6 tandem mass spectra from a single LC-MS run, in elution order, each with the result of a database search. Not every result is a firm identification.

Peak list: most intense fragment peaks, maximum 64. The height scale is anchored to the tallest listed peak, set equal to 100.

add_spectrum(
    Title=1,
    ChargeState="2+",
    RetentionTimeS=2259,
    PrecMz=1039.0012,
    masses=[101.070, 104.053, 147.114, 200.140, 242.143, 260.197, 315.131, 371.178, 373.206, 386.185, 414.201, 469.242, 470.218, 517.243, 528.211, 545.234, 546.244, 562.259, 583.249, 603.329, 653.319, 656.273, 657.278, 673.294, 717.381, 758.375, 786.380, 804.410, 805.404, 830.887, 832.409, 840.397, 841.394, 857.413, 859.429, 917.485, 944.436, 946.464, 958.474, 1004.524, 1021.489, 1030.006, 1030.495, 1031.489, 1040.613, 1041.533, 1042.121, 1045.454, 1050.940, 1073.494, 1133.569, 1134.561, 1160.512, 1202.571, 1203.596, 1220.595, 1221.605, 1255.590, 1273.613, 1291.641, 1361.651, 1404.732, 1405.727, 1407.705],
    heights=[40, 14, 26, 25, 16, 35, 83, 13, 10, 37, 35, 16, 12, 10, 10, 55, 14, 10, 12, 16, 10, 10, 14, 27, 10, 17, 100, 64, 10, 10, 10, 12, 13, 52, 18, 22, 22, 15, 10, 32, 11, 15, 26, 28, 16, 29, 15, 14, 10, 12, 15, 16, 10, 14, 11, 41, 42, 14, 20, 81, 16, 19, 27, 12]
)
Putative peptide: GEQVMQIASESISNDDLLK [99%]
Chemical formula: C86H145N23O34S | Calculated mass: 2076.0045 Da | Cleavages seen: 14 of 18 | From protein: Glutaminase-asparaginase (ansB, Q88K39) | Position in protein: 84-102
Marked peaks: y1 at 147.114, y2 at 260.197, y5 at 603.329, y6 at 717.381, y7 at 804.410, y8 at 917.485, y9 at 1004.524, y10 at 1133.569, y11 at 1220.595, y12 at 1291.641, y13 at 1404.732, y15^2 at 832.409, b3 at 315.131, b4 at 414.201, b5 at 545.234, b6 at 673.294, b7 at 786.380, b8 at 857.413, b9 at 944.436, b10 at 1073.494, b11 at 1160.512, b12 at 1273.613, y11-H2O at 1202.571, y11-NH3 at 1203.596, y14-NH3^2 at 758.375, b5-NH3 at 528.211, b6-NH3 at 656.273, b8-NH3 at 840.397, b12-H2O at 1255.590, a5 at 517.243, prec-H2O^2 at 1030.006, prec-NH3^2 at 1030.495, imm. Q at 101.070, imm. M at 104.053, b8-NH3 iso1 at 841.394, y11 iso1 at 1221.605, y13 iso1 at 1405.727

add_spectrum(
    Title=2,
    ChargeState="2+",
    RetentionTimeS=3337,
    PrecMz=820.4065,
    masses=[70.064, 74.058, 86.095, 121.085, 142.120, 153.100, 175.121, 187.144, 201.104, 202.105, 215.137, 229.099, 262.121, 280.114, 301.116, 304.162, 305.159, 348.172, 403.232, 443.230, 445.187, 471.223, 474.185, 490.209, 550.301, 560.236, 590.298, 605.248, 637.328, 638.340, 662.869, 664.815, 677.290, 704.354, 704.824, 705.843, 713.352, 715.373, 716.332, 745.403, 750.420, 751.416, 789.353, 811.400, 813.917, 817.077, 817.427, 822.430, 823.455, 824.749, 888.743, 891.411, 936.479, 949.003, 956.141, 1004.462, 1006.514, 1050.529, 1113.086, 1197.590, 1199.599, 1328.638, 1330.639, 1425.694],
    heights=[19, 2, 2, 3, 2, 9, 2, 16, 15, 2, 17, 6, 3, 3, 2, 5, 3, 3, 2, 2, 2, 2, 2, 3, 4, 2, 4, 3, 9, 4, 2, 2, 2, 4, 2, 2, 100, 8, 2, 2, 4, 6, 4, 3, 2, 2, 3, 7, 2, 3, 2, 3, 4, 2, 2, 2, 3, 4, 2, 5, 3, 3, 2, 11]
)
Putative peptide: TLPMFNDALSFVER [99%]
Chemical formula: C74H114N18O22S | Calculated mass: 1638.8076 Da | Cleavages seen: 11 of 13 | From protein: Small ribosomal subunit protein uS2 (rpsB, Q88MI0) | Position in protein: 46-59
Marked peaks: y1 at 175.121, y2 at 304.162, y3 at 403.232, y4 at 550.301, y5 at 637.328, y6 at 750.420, y8 at 936.479, y9 at 1050.529, y10 at 1197.590, y11 at 1328.638, y11^2 at 664.815, y12 at 1425.694, y12^2 at 713.352, b2 at 215.137, b4 at 443.230, b5 at 590.298, b6 at 704.354, y12-NH3^2 at 704.824, a2 at 187.144, prec-H2O^2 at 811.400, int(FN) at 262.121, int(NDA) at 301.116, imm. P at 70.064, imm. L/I at 86.095

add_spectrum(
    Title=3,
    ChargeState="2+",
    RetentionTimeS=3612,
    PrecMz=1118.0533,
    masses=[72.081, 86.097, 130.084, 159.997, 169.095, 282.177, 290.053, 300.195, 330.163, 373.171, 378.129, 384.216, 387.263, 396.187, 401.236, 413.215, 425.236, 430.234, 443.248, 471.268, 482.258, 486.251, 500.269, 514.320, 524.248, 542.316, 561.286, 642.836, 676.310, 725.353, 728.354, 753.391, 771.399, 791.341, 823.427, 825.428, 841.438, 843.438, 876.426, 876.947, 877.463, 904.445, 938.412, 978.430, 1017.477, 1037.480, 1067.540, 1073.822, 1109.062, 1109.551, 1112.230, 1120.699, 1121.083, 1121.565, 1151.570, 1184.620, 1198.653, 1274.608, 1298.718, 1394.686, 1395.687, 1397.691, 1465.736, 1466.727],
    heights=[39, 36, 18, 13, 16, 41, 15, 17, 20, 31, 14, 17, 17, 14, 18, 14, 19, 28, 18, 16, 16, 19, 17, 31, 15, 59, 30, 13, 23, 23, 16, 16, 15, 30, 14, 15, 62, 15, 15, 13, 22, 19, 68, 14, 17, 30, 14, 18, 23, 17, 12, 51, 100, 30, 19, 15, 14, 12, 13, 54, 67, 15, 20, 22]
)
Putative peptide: VSLELGGNAPFIVFDDADLDK [90%]
Chemical formula: C101H155N23O34 | Calculated mass: 2234.1107 Da | Cleavages seen: 9 of 20 | From protein: Glutarate-semialdehyde dehydrogenase (davD, Q88RC0) | Position in protein: 252-272
Marked peaks: y5 at 561.286, y6 at 676.310, y7 at 791.341, y8 at 938.412, y9 at 1037.480, y12 at 1394.686, y13 at 1465.736, b3 at 300.195, b5 at 542.316, b9 at 841.438, b12 at 1198.653, y1-NH3 at 130.084, b2-H2O at 169.095, b3-H2O at 282.177, b8-NH3 at 753.391, b9-H2O at 823.427, b11-H2O at 1067.540, prec-H2O^2 at 1109.062, prec-NH3^2 at 1109.551, int(FDD) at 378.129, int(SLEL) at 443.248, imm. V at 72.081, imm. L/I at 86.097, y12 iso1 at 1395.687, y13 iso1 at 1466.727

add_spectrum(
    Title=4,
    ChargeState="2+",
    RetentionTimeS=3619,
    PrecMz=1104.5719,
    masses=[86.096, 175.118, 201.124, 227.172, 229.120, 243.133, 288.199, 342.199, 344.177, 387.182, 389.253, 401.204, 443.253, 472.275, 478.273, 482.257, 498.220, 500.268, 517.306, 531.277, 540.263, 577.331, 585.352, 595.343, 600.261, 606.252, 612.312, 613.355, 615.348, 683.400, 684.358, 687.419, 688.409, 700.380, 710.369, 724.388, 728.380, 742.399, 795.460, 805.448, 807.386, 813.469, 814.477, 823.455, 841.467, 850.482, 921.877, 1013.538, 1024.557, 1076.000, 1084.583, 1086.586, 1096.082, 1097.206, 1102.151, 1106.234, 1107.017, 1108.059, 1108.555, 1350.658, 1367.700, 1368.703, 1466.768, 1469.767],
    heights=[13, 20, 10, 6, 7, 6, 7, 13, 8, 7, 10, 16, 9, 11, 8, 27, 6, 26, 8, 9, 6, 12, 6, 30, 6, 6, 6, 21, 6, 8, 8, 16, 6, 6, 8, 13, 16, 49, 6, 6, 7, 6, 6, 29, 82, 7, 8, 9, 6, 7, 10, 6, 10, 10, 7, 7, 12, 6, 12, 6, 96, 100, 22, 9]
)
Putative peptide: DLLGTLEVPADAYYGIQTLR [99%]
Chemical formula: C100H158N24O32 | Calculated mass: 2207.1474 Da | Cleavages seen: 14 of 19 | From protein: Aspartate ammonia-lyase (aspA, Q88C45) | Position in protein: 16-35
Marked peaks: y1 at 175.118, y2 at 288.199, y3 at 389.253, y4 at 517.306, y6 at 687.419, y7 at 850.482, y8 at 1013.538, y9 at 1084.583, y12 at 1367.700, y12^2 at 684.358, y13 at 1466.768, b2 at 229.120, b3 at 342.199, b5 at 500.268, b6 at 613.355, b7 at 742.399, b8 at 841.467, y12-NH3 at 1350.658, b5-H2O at 482.257, b6-H2O at 595.343, b7-H2O at 724.388, b8-H2O at 823.455, a2 at 201.124, a5 at 472.275, a8 at 813.469, prec-NH3^2 at 1096.082, int(LE) at 243.133, int(GTLE) at 401.204, int(TLEV) at 443.253, imm. L/I at 86.096, a8 iso1 at 814.477, y12 iso1 at 1368.703

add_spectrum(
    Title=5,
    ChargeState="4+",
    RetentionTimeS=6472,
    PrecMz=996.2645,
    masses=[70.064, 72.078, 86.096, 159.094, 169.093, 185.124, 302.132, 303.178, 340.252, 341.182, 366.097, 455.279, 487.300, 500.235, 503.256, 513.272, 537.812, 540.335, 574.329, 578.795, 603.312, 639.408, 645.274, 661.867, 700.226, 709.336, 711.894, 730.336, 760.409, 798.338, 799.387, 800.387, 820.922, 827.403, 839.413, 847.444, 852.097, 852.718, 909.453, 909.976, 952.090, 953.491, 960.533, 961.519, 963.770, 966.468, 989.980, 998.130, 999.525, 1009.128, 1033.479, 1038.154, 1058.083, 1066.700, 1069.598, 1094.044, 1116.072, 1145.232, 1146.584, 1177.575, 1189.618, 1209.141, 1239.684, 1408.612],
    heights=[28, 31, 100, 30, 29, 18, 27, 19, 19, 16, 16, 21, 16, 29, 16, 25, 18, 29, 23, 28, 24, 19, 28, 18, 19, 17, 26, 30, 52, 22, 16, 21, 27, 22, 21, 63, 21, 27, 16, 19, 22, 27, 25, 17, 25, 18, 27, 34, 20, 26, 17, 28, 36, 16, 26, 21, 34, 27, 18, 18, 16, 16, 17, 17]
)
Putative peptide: LLLDLAEMGLPTATEALDPISPQYLQDLISWSAIGAR [90%]
Chemical formula: C180H289N43O56S | Calculated mass: 3981.0809 Da | Cleavages seen: 8 of 36 | From protein: Phospho-2-dehydro-3-deoxyheptonate aldolase (aroF-I, Q88KG6) | Position in protein: 142-178
Marked peaks: y3 at 303.178, y5 at 487.300, y6 at 574.329, y7 at 760.409, y8 at 847.444, y9 at 960.533, b6 at 639.408, b10 at 1069.598, int(PTATE) at 500.235, imm. P at 70.064, imm. L/I at 86.096, imm. W at 159.094

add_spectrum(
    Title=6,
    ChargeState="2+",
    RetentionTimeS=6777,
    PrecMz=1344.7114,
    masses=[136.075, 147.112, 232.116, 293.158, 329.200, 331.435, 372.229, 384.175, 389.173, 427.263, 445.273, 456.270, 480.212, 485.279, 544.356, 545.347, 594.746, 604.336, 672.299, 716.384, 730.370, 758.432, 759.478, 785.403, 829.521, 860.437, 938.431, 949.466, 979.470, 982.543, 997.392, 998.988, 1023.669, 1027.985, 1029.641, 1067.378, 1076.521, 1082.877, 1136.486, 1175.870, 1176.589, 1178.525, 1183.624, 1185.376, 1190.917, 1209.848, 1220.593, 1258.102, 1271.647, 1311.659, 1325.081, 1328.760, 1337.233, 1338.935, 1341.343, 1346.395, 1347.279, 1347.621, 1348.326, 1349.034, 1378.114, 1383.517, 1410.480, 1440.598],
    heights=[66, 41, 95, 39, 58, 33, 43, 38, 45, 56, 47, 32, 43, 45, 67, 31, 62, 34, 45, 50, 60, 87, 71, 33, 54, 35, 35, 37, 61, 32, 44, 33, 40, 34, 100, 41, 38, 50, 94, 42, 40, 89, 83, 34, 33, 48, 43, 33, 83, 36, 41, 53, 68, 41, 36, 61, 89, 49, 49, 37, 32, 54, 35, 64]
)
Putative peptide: AFTLNSNEVLEALQESLATIVQAVK [60%]
Marked peaks: y1 at 147.112, y4 at 445.273, y5 at 544.356, y8 at 829.521, y10 at 1029.641, b7-H2O at 730.370, b12-H2O at 1271.647

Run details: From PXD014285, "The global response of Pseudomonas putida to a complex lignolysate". The sample was prepared from Pseudomonas putida KT2440. Pseudomonas putida KT2440 was grown on a lignin-derived liquor from sorghum biomass (BCD liquor) and on a model aromatic compound to compare global protein responses. Proteomics of cell pellets was compared across culture conditions and growth times. Sample conditions: strain: KT2440; material: cell pellet; time: 10 hours. The protease here was trypsin. The experiment used 6550 iFunnel Q-TOF LC/MS as its mass spectrometer.